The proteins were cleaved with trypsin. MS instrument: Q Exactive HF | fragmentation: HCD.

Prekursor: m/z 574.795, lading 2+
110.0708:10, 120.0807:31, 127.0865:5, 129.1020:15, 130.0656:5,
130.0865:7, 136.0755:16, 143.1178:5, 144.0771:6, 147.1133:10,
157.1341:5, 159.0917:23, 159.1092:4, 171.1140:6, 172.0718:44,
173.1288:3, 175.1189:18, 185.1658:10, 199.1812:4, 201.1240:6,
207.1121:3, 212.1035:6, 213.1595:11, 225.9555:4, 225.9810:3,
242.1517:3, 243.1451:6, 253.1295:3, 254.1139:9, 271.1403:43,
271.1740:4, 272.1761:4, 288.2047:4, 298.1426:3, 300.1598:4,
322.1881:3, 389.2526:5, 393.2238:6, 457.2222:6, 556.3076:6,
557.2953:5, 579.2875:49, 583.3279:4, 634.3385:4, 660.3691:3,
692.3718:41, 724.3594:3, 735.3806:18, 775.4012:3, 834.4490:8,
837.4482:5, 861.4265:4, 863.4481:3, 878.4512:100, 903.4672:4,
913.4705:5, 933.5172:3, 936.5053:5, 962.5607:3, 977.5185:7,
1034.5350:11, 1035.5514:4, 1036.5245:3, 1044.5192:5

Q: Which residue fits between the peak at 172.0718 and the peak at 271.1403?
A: gap=99.0685; residue=valine (V); residue mass=99.0684

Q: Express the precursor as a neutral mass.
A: By the relation M = (m/z − 1.00728) × 2, M is 1147.575 Da.

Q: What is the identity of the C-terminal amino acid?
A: The residue is arginine (R).

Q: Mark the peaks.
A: 120.08 = imm(F), 143.12 = int LG-CO, 144.08 = a2, 159.09 = imm(W), 171.11 = int LG, 172.07 = b2, 175.12 = y1, 243.15 = a3, 253.13 = b3-H2O, 254.11 = b3-NH3, 271.14 = b3, 322.19 = y2, 393.22 = y3, 457.22 = b4, 579.29 = y5, 692.37 = y6, 861.43 = y7-NH3, 878.45 = y7, 977.52 = y8, 1034.54 = y9

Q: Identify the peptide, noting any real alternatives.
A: NGVWLGEAFR (confident, 99%)

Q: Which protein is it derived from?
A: Putative heterogeneous nuclear ribonucleoprotein U-like protein 1 (SMAX5B_019816, A0A2U9B407), residues 453 to 462 (not unique: other genes encoding it, 2).